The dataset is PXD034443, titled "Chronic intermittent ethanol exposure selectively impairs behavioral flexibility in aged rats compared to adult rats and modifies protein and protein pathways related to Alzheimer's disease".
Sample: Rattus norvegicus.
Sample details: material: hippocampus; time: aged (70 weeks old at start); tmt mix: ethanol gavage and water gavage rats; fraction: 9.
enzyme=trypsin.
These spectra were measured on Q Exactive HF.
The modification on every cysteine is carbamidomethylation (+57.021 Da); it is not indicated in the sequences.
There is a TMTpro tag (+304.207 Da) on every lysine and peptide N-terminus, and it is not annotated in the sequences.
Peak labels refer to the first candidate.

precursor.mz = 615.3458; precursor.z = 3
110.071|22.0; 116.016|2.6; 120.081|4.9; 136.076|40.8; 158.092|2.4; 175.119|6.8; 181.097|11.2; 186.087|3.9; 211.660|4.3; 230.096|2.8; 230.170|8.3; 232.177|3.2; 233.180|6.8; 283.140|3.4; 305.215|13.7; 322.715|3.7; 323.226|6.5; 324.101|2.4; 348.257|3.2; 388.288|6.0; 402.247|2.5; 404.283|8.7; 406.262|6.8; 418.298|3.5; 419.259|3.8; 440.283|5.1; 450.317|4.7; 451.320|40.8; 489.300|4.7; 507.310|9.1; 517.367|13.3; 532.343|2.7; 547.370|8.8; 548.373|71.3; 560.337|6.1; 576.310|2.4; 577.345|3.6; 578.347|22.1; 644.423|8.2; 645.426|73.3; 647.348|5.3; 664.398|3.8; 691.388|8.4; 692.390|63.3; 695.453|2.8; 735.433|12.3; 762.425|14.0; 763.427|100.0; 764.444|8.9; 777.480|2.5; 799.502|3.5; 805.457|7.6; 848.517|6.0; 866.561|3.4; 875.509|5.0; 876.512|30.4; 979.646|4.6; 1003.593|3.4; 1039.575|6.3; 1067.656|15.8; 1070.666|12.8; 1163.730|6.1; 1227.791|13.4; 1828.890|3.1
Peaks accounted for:
- y1 +K, 451.32
- y2 +P, 548.37
- y3 +P, 645.43
- y4 +C, 805.46
- b1 +T, 406.26
- b2 +T, 507.31
- b3 +A, 578.35
- b4 +N, 692.39
- b5 +A, 763.43
- b6 +I, 876.51
- b7 +Y, 1039.58
- b2-H2O, 489.30
- b3-H2O, 560.34
- a4, 664.40
- a5, 735.43
- a6, 848.52
- int(AN-CO), 158.09
- int(AN), 186.09
- int(YC), 324.10
- immonium Y, 136.08
- intact tag, 305.22
Putative peptide: TTANAIYCPPK (99%)
Modified residues: only the fixed ones | Molecular formula: C70[13C]14H136N16[15N]4O23S | Monoisotopic mass: 1843.0159 Da | Precursor error: -0.2 ppm | Intensity explained: 66% | Neutral mass: 1843.016 Da | Residues whose order the peaks leave open: none